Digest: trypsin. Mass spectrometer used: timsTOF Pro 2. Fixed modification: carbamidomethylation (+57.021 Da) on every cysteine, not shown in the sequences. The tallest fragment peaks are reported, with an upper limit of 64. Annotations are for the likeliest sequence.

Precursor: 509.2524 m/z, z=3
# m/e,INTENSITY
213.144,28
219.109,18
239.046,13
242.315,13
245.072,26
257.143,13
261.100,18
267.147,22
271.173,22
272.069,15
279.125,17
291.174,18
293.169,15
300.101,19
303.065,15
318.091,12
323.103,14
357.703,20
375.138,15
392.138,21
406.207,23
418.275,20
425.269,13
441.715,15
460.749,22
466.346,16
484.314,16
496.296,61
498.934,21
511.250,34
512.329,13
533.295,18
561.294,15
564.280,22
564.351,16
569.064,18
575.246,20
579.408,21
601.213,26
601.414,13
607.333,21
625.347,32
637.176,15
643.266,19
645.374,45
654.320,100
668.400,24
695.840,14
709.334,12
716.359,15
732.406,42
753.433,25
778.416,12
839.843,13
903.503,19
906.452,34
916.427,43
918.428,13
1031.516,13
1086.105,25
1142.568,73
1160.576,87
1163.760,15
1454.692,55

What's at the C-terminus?
Residue: arginine (R).

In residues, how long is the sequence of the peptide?
12 residues.

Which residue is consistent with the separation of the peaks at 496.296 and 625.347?
Gap: 129.051 | Match: glutamate (E) | Residue mass: 129.043

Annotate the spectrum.
425.269 is y(3) | 496.296 is y(4) | 625.347 is y(5) | 753.433 is y(6) | 1031.516 is y(8) | 1160.576 is y(9) | 654.320 is y(10)++ | 1454.692 is y(11) | 219.109 is b(2) | 271.173 is y(2)-NH3 | 607.333 is y(5)-H2O | 1142.568 is y(9)-H2O

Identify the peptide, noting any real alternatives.
1. AFFEDYKEAHLR - 99%